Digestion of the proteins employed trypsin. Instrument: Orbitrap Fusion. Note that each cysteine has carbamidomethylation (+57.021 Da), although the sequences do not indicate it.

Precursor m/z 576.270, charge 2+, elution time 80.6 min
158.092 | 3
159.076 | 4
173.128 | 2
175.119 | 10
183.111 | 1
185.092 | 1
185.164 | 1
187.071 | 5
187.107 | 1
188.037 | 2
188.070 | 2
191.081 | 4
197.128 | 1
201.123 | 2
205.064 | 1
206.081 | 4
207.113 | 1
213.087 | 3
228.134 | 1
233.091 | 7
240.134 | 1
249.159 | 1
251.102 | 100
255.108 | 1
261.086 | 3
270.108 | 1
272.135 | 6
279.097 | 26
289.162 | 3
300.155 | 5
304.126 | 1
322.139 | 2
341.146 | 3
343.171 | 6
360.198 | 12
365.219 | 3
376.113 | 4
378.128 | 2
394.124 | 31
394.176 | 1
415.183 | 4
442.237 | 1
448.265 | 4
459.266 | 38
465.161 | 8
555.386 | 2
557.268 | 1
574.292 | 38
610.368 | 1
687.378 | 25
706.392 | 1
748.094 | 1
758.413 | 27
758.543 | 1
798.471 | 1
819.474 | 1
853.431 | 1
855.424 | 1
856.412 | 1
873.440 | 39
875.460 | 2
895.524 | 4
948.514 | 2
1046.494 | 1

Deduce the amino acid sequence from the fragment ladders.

The 2+ precursor at m/z 576.270 corresponds to a neutral mass of 1150.525 Da.

y-ion series, C-terminus onward, starting at 19.018 (water plus a proton):
y1 175.119: +156.101 = R
y2 289.162: +114.043 = N
y3 360.198: +71.036 = A
y4 459.266: +99.068 = V
y5 574.292: +115.026 = D
y6 687.378: +113.086 = L/I
y7 758.413: +71.035 = A
y8 873.440: +115.027 = D
Last y -> MH+ (whole peptide): 278.09 = a gap that could be D + Y, or F + M, or M + M(+15.99)

The b-ion series, read from the N-terminus, with a start of 1.007 (one proton):
b2 279.097: +278.090 = a gap that could be D + Y, or F + M, or M + M(+15.99)
b3 394.124: +115.027 = D
b4 465.161: +71.037 = A

Result: [278.090 Da]DALDVANR, incomplete where a mass is shown. Each L may be isoleucine.

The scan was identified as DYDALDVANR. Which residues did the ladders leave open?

278.090: DY, 278.090 by calculation
The whole peptide comes to 1150.525 Da, against 1150.525 measured.

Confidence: near certain, 99%
Labelled peaks: 158.092 = y1-17; 159.076 = internal DA-28; 175.119 = y1; 187.071 = internal DA; 251.102 = a2; 261.086 = b2-18; 272.135 = y2-17; 279.097 = b2; 289.162 = y2; 300.155 = internal DAL; 343.171 = y3-17; 360.198 = y3; 376.113 = b3-18; 394.124 = b3; 415.183 = internal DALD; 442.237 = y4-17; 459.266 = y4; 465.161 = b4; 557.268 = y5-17; 574.292 = y5; 687.378 = y6; 758.413 = y7; 855.424 = y8-18; 856.412 = y8-17; 873.440 = y8